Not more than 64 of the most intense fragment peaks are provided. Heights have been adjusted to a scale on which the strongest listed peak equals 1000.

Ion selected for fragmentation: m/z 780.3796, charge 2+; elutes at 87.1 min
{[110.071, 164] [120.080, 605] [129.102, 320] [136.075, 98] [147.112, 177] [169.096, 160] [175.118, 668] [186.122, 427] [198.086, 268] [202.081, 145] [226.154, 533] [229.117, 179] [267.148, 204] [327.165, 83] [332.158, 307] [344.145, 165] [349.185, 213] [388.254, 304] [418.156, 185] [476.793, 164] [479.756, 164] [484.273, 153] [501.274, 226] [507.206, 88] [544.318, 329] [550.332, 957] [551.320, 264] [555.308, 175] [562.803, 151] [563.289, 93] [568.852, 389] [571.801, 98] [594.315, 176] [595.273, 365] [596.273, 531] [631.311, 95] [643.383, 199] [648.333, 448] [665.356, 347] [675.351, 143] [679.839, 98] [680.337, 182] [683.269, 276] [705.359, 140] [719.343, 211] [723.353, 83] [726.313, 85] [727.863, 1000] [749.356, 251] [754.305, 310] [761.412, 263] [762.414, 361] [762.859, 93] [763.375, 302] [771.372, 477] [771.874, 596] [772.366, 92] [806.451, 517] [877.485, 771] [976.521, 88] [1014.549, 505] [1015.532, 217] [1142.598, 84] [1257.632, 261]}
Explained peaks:
110.071 imm H
136.075 imm Y
175.118 y1
202.081 b2
418.156 b4
544.318 y4
563.289 y9-NH3^2
571.801 y9^2
643.383 y5
679.839 y11^2
683.269 b6
723.353 y12^2
726.313 a7
754.305 b7
771.372 precursor-H2O^2
771.874 precursor-NH3^2
806.451 y6
877.485 y7
1014.549 y8
1142.598 y9
1257.632 y10
Likeliest peptide: [+57.0215]-GSTDQHAYVQQLR
Confidence: likely, 80%
Competing matches: other - long shot, 20%

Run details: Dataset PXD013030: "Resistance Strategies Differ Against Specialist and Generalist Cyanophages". Experimental condition: organism: Synechococcus; treatment: cyanophage infection. Peptides were generated by digestion with trypsin. For these measurements the instrument was Q Exactive and fragmentation was done by HCD.